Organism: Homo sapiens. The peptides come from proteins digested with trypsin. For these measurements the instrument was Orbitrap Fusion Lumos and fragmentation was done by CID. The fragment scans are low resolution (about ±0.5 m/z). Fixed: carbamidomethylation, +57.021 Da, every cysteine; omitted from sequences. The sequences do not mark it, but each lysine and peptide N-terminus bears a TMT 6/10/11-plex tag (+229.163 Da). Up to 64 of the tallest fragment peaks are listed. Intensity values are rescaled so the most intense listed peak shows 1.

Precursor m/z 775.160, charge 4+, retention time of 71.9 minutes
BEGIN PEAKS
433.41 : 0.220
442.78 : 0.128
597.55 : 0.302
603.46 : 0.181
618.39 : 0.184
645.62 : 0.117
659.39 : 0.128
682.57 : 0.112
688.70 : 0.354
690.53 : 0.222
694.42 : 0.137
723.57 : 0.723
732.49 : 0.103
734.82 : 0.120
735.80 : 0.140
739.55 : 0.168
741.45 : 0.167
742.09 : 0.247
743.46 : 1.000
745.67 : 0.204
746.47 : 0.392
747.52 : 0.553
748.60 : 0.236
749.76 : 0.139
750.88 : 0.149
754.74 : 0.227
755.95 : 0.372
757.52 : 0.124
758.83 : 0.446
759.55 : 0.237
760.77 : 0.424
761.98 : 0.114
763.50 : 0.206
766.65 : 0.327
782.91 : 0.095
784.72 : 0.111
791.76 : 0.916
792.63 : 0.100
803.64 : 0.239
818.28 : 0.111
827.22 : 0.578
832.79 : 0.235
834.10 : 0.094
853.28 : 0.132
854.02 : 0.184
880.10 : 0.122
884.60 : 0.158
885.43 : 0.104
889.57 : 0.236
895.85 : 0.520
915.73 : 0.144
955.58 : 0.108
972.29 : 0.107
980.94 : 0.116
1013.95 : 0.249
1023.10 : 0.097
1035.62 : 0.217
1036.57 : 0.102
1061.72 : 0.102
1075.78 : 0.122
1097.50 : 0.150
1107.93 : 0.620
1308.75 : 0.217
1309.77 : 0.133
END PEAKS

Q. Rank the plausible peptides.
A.
* SQSLSSTDSSVHAPSEITVAHGSGLGK - high

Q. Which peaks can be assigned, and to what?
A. [(433.41, "y2"), (603.46, "y4"), (690.53, "y5"), (747.52, "y6"), (884.60, "y7"), (955.58, "y8"), (791.76, "y14^2"), (827.22, "y15^2"), (895.85, "y16^2"), (597.55, "y16^3"), (688.70, "y19^3"), (760.77, "y21^3"), (645.62, "b4"), (732.49, "b5"), (1035.62, "b8"), (1308.75, "b11"), (723.57, "b12^2"), (758.83, "b13^2"), (915.73, "b16^2"), (972.29, "b17^2"), (1107.93, "b20^2"), (784.72, "b21^3"), (832.79, "b23^3"), (748.60, "y6 M+1"), (885.43, "y7 M+1"), (1036.57, "b8 M+1"), (1309.77, "b11 M+1")]